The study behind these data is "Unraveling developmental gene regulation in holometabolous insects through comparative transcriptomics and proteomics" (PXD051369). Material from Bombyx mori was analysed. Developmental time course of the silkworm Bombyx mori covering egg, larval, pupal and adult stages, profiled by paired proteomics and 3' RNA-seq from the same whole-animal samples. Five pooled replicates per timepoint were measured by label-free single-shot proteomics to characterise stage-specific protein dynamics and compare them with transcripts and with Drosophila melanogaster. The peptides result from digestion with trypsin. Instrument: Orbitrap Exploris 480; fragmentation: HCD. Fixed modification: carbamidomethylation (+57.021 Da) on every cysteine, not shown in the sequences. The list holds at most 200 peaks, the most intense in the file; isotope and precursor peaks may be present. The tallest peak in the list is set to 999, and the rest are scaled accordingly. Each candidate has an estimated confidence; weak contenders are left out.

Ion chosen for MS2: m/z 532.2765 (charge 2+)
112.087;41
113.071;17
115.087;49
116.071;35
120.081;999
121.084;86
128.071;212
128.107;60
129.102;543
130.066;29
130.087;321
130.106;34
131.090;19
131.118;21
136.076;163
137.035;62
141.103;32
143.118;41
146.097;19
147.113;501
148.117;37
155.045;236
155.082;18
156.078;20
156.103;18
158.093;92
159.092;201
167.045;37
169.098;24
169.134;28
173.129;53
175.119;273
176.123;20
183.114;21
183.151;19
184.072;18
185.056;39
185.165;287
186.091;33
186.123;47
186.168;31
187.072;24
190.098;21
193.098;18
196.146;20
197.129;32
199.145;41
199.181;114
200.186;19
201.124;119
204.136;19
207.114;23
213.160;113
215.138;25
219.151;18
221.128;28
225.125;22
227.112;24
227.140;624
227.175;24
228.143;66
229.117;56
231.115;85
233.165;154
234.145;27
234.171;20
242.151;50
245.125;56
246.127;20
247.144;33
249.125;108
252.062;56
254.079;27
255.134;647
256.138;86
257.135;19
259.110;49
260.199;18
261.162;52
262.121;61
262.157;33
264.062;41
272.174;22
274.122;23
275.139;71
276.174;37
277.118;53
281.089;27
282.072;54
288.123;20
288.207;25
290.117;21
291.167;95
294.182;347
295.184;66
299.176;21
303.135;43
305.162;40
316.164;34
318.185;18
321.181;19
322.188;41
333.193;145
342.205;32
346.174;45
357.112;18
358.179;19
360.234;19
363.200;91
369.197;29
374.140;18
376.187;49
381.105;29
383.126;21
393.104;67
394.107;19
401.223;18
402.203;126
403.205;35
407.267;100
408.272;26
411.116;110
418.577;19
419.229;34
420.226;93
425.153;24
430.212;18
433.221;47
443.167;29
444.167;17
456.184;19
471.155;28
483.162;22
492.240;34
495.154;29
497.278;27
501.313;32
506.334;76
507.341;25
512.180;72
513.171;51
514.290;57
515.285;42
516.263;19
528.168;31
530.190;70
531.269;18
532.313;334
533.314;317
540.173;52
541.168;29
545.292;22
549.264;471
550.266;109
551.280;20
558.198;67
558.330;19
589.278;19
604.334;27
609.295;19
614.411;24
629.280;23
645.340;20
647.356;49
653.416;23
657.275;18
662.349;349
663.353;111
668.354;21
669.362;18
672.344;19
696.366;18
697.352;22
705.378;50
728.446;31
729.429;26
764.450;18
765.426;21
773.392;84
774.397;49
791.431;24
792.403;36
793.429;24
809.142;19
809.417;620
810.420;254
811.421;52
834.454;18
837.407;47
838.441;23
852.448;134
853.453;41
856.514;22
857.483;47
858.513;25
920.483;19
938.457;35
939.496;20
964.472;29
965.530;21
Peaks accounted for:
175.119: y1
363.200: y3
492.240: y4
549.264: y5
275.139: y5^2+
662.349: y6
809.417: y7
938.457: y8
255.134: b2
402.203: b3
515.285: b4
158.093: y1-NH3
245.125: y2-NH3
346.174: y3-NH3
497.278: b4-H2O
227.140: a2
187.072: internal GE
233.165: internal FI-CO
249.125: internal EF-CO
259.110: internal EF-H2O
261.162: internal FI
277.118: internal EF
112.087: imm. R-NH3
120.081: imm. F
121.084: imm. F iso1
176.123: y1 iso1
228.143: a2 iso1
234.171: internal FI-CO iso1
246.127: y2-NH3 iso1
256.138: b2 iso1
403.205: b3 iso1
550.266: y5 iso1
663.353: y6 iso1
810.420: y7 iso1
811.421: y7 iso2
Candidate peptides:
- (+26.02)-VEFIGETSR	85%
Precursor mass error: +3.6 ppm
Share of listed intensity explained: 40%
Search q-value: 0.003
Species: Bombyx mori
Neutral mass: 1062.538 Da